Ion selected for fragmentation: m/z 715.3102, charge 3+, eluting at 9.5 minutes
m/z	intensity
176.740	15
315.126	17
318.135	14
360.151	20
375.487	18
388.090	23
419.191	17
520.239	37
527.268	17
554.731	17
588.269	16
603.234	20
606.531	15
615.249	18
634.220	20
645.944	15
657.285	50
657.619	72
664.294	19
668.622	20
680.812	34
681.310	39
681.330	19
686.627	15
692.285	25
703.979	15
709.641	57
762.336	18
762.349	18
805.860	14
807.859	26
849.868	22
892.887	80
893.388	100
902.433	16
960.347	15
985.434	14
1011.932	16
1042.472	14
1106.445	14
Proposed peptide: SSGQSSSYGQHESASHHASGR (0.90)
Modifications: none; Chemical formula: C84H126N32O35; Theoretical neutral mass: 2142.9063 Da; Intensity explained: 55%; Bonds covered: 8 of 20; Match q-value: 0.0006; Species: Homo sapiens; Neutral mass: 2142.909 Da; Termini: one end was not made by the enzyme; Stretches of unproven order: G3-Q4, G9-Q10, E12-H16, H17-R21
Fragment ions:
527.27  y5
588.27  y11++
680.81  y13++ +GQ
762.34  y14++ +Y
805.86  y15++ +S
892.89  y17++ +SS
985.43  y19++ +GQ
657.29  y19+++
360.15  b4
1106.45  b11
603.23  b7-H2O
709.64  p-NH3+++
657.62  y19+++ 13C
681.31  y13++ 13C
893.39  y17++ 13C

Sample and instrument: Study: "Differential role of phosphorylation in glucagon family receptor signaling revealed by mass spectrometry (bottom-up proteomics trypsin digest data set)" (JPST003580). The material is from Homo sapiens. Experimental condition: strain: FreeStyle 293-F; material: cells; treatment: glucagon (1-29); dose: 1 µM; time: 10 min. Enzyme used for proteolysis: trypsin.